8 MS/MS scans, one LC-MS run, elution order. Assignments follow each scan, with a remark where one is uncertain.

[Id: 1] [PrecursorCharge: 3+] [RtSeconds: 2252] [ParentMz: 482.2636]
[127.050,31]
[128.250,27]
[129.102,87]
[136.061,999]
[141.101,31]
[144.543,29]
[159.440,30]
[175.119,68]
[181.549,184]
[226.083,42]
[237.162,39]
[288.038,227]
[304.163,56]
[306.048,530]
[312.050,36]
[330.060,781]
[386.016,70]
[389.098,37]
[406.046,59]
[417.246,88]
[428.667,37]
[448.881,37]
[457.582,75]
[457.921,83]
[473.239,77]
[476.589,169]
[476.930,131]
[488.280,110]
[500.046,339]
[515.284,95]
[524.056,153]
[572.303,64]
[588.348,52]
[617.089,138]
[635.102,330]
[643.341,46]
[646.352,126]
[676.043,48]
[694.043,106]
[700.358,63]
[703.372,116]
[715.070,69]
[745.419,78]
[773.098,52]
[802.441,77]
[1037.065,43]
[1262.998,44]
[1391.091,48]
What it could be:
1) KGTEVQVDDIK(+57.02)R, probability 35%
Observed mass: 1443.769 Da
Fragment ions: 175.119 [y1], 237.162 [y3++], 588.348 [y4], 703.372 [y5], 802.441 [y6], 515.284 [b5], 643.341 [b6], 476.589 [p-NH3+++]

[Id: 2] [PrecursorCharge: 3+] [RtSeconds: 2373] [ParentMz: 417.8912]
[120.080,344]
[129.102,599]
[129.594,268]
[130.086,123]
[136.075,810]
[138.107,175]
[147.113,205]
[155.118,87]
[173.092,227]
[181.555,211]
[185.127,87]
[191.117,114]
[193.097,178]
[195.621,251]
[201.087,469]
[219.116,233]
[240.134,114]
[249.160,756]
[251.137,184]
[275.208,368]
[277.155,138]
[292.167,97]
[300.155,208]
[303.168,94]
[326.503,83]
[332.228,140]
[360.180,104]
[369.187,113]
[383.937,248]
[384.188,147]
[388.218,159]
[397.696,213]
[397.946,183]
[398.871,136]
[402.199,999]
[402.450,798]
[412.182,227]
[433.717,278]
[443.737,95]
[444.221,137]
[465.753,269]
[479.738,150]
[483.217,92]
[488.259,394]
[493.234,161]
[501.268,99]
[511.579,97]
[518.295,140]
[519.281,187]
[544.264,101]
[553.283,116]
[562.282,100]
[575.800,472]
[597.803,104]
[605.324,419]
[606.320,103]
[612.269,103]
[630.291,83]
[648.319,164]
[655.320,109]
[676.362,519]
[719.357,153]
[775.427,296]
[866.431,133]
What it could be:
1) YLAEVASGEK(+57.02)K, probability 50%
2) YLAEVASGE(+57.02)KK, probability 25%
The peaks do not settle the modification site.
Observed mass: 1250.652 Da
Fragment ions (first sequence): 147.113 [y1], 332.228 [y2], 518.295 [y4], 605.324 [y5], 303.168 [y5++], 676.362 [y6], 775.427 [y7], 388.218 [y7++], 488.259 [y9++], 277.155 [b2], 553.283 [b10++], 129.102 [y1-H2O], 130.086 [y1-NH3], 501.268 [y4-NH3], 251.137 [y4-NH3++], 443.737 [y8-H2O++], 444.221 [y8-NH3++], 479.738 [y9-NH3++], 544.264 [b10-H2O++], 249.160 [a2], 300.155 [internal-AEV], 136.075 [imm Y]

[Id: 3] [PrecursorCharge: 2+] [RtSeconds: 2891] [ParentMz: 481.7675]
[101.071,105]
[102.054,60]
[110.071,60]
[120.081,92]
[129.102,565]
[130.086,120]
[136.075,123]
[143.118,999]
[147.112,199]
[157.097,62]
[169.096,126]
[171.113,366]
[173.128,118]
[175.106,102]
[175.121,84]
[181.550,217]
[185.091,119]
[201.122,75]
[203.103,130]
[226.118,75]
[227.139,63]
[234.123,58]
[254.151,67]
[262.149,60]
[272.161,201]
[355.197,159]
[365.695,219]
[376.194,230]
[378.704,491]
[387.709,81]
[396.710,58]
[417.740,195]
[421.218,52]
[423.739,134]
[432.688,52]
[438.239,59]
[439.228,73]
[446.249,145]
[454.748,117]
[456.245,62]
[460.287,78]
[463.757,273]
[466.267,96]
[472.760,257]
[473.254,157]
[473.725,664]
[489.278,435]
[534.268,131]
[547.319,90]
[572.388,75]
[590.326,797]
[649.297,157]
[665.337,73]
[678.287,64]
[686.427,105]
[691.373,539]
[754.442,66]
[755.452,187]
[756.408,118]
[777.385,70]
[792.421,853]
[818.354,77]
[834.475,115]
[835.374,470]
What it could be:
1) GITTTLNSR, probability 99%
Modified residues: none | Intensity explained: 47% | Observed mass: 961.520 Da
Fragment ions: 175.121 [y1], 262.149 [y2], 376.194 [y3], 489.278 [y4], 590.326 [y5], 691.373 [y6], 792.421 [y7], 396.710 [y7++], 171.113 [b2], 272.161 [b3], 387.709 [y7-H2O++], 254.151 [b3-H2O], 355.197 [b4-H2O], 456.245 [b5-H2O], 143.118 [a2], 472.760 [p-H2O++], 473.254 [p-NH3++], 175.106 [internal-TT-CO], 185.091 [internal-TT-H2O], 203.103 [internal-TT]

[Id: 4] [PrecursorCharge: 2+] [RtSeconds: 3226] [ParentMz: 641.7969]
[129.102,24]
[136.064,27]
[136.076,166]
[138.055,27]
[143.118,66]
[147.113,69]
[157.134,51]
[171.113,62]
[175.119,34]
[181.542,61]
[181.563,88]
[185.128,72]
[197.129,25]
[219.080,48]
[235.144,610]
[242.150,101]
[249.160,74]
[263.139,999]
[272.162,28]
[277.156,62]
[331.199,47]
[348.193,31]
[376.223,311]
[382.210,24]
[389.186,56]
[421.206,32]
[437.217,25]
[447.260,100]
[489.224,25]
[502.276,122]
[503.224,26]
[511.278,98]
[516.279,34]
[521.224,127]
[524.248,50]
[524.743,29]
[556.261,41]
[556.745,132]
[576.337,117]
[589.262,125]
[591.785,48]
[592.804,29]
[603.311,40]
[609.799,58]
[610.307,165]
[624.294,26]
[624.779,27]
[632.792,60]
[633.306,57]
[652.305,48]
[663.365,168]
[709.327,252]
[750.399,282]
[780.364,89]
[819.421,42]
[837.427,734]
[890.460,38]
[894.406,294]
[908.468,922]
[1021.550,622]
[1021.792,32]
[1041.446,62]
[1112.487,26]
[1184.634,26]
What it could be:
1) GLAM(+15.99)GGAGGASFDR, probability 99%
Modified residues: oxidation on M4 | Intensity explained: 20% | Observed mass: 1281.579 Da
Fragment ions: 175.119 [y1], 437.217 [y3], 524.248 [y4], 652.305 [y6], 709.327 [y7], 780.364 [y8], 894.406 [y10], 1041.446 [y11], 521.224 [y11++], 1112.487 [y12], 556.745 [y12++], 171.113 [b2], 242.150 [b3], 389.186 [b4], 503.224 [b6], 489.224 [y11-CH4SO++], 524.743 [y12-CH4SO++], 382.210 [b5-CH4SO], 556.261 [b7-H2O], 143.118 [a2], 609.799 [p-CH4SO++], 632.792 [p-H2O++]

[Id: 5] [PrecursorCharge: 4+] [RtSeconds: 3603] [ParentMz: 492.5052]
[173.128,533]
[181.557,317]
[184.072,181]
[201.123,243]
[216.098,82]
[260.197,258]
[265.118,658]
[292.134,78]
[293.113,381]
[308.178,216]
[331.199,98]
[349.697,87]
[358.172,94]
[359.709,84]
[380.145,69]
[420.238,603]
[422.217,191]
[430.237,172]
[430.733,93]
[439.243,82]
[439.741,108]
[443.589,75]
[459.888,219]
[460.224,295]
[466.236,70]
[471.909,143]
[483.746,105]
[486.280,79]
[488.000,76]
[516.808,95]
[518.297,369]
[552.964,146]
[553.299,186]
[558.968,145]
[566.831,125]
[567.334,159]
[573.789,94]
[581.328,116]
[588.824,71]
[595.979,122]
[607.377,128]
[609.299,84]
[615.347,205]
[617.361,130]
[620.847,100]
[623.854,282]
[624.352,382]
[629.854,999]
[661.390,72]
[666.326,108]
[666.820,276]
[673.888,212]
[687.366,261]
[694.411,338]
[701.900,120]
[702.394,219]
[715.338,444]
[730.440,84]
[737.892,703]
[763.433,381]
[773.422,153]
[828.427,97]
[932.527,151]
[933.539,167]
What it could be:
1) YESLTDPSK(+57.02)LDSGKELK, probability 45%
2) YESLTDPSKLD(+57.02)SGKELK, probability 20%
The peaks do not settle the modification site.
Observed mass: 1965.992 Da
Fragment ions (first sequence): 260.197 [y2], 661.390 [y6], 331.199 [y6++], 581.328 [y10++], 629.854 [y11++], 420.238 [y11+++], 687.366 [y12++], 737.892 [y13++], 558.968 [y15+++], 293.113 [b2], 380.145 [b3], 620.847 [y11-H2O++], 265.118 [a2], 488.000 [p-H2O++++]

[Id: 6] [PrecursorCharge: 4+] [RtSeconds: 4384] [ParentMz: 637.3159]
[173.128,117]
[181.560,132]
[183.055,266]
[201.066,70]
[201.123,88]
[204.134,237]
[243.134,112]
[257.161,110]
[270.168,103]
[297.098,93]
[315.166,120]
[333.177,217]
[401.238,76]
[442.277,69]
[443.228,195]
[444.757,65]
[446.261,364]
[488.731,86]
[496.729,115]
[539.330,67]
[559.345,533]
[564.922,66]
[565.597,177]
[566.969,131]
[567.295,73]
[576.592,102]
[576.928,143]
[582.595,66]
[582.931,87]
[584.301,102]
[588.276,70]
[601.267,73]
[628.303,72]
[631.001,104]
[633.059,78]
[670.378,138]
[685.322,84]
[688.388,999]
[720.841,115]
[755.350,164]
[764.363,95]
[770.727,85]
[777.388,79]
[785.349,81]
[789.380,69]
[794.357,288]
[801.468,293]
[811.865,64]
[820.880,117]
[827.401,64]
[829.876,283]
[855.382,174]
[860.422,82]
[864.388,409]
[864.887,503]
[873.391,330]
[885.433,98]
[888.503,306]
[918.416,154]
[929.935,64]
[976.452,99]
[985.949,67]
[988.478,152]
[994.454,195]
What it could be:
1) W(+31.99)NTEDKVSHVSTGGGASLELLEGK, probability 30%
Observed mass: 2545.234 Da
Fragment ions: 204.134 [y2], 333.177 [y3], 446.261 [y4], 559.345 [y5], 688.388 [y6], 801.468 [y7], 401.238 [y7++], 888.503 [y8], 444.757 [y8++], 794.357 [b15++], 829.876 [b16++], 873.391 [b17++], 582.595 [b17+++], 929.935 [b18++], 994.454 [b19++], 315.166 [y3-H2O], 670.378 [y6-H2O], 785.349 [b15-H2O++], 864.388 [b17-H2O++], 864.887 [b17-NH3++], 985.949 [b19-NH3++], 633.059 [p-NH3++++], 173.128 [internal-SL-CO], 201.123 [internal-SL], 243.134 [internal-LE], 582.931 [b17+++ iso1]

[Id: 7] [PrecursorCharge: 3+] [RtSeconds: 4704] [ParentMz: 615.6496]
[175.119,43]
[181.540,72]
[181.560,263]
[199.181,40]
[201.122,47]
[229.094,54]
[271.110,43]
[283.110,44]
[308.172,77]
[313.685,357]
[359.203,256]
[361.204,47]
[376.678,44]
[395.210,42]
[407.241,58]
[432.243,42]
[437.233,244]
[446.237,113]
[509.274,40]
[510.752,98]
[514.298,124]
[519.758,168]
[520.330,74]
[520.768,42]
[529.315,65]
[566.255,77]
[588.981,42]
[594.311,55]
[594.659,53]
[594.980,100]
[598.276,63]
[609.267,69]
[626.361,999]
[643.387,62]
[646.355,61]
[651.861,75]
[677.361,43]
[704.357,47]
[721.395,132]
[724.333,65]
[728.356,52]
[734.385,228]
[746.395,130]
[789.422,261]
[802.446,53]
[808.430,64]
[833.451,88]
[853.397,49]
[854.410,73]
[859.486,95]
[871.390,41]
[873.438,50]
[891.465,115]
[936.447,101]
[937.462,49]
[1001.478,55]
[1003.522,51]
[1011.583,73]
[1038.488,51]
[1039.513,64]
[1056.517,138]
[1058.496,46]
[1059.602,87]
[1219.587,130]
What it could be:
1) H(+57.02)IVLSGGSTM(+15.99)YPGLPSR, probability 35%
2) (+57.02)-HIVLSGGSTM(+15.99)YPGLPSR, probability 35%
The peaks do not settle the modification site.
Observed mass: 1843.927 Da
Fragment ions (first sequence): 175.119 [y1], 359.203 [y3], 529.315 [y5], 626.361 [y6], 313.685 [y6++], 789.422 [y7], 395.210 [y7++], 936.447 [y8], 308.172 [b2], 407.241 [b3], 520.330 [b4], 721.395 [b7], 361.204 [b7++], 808.430 [b8], 1056.517 [b10], 1219.587 [b11], 510.752 [y9-NH3++], 646.355 [b6-H2O], 891.465 [b9-H2O], 446.237 [b9-H2O++], 1038.488 [b10-H2O], 519.758 [b10-H2O++], 201.122 [internal-LS]

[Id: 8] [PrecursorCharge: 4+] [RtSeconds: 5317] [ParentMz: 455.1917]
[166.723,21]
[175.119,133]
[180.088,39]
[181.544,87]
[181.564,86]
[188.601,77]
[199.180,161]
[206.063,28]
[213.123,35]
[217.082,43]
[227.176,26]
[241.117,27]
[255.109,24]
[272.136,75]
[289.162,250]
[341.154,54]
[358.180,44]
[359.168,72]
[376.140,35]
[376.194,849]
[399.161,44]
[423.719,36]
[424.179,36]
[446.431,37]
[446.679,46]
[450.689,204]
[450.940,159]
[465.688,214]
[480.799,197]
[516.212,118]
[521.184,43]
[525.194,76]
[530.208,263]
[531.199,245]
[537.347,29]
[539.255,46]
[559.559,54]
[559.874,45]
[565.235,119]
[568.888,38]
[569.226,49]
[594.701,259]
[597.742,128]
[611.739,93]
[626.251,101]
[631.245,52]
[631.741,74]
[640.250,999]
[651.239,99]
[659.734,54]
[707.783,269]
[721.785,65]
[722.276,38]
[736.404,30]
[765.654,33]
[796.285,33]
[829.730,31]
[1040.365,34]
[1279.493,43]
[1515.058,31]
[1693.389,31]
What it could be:
1) LISWYDNEYGYSNR, carrying a calcium ion in place of two protons (+37.947 Da) at an undetermined site, probability 90%
Observed mass: 1816.738 Da
Fragment ions: 175.119 [y1], 289.162 [y2], 376.194 [y3], 188.601 [y3++], 539.255 [y4], 1040.365 [y8], 659.734 [y10++], 796.285 [y12++], 227.176 [b2], 1279.493 [b10], 272.136 [y2-NH3], 358.180 [y3-H2O], 359.168 [y3-NH3], 180.088 [y3-NH3++], 199.180 [a2], 450.689 [p-H2O++++], 450.940 [p-NH3++++]

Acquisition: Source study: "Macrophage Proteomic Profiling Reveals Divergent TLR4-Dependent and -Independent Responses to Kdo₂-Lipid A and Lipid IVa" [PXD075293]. Species: Mus musculus. Immortalized mouse bone-marrow-derived macrophages were stimulated with hexa-acylated Kdo2-lipid A or tetra-acylated lipid IVa extracellularly, by transfection, or by Pam3CSK4 priming followed by transfection (non-canonical inflammasome stimulation), and profiled by label-free proteomics. These runs are a pilot comparing acyloxyacyl hydrolase (AOAH) knockout and wild-type macrophages under double stimulation with Kdo2-lipid A. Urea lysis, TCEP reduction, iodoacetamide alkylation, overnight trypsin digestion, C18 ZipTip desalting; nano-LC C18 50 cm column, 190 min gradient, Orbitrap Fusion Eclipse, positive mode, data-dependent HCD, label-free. Recorded for this sample: strain: immortalized bone-marrow-derived macrophages (iBMDM); material: cells; genotype: wild type; treatment: Pam3CSK4 priming then transfected Kdo2-lipid A (double stimulation); time: 6 h priming then 24 h transfection. Digestion was done with trypsin. Fragmentation method: HCD.